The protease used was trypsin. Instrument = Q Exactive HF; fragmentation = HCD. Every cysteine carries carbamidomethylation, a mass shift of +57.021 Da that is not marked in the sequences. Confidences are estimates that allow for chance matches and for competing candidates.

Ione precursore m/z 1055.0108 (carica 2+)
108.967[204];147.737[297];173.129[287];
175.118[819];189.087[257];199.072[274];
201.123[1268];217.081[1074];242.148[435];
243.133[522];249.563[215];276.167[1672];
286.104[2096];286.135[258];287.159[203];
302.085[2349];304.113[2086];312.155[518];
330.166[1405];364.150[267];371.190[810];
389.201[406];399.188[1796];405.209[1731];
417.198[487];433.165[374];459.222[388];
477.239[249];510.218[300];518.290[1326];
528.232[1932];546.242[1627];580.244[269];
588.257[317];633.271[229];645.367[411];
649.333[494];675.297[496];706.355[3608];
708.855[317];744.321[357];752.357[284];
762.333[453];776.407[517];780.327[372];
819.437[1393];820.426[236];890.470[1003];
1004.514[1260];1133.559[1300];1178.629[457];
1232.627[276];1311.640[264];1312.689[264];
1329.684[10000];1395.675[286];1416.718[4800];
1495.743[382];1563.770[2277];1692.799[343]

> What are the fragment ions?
{"1329.684": "y12", "1416.718": "y13", "706.355": "y6", "1563.770": "y14", "286.104": "b3-H2O", "304.113": "b3", "528.232": "b5-H2O", "399.188": "b4-H2O", "405.209": "y3", "276.167": "y2", "546.242": "b5", "330.166": "internal ESL", "819.437": "y7", "518.290": "y4", "1133.559": "y10", "201.123": "internal SL", "1004.514": "y9", "217.081": "b2", "890.470": "y8", "175.118": "y1", "243.133": "internal LE", "312.155": "internal ESL-H2O", "675.297": "b6-H2O", "649.333": "y5", "417.198": "b4", "762.333": "b7-H2O", "242.148": "internal AIG", "389.201": "a4", "780.327": "b7", "1692.799": "y15", "708.855": "y13^2+", "173.129": "internal SL-CO", "1232.627": "y11", "199.072": "b2-H2O", "364.150": "internal EFS", "189.087": "a2"}

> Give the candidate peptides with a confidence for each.
SESLEFSPVENAIGMIETR - 99%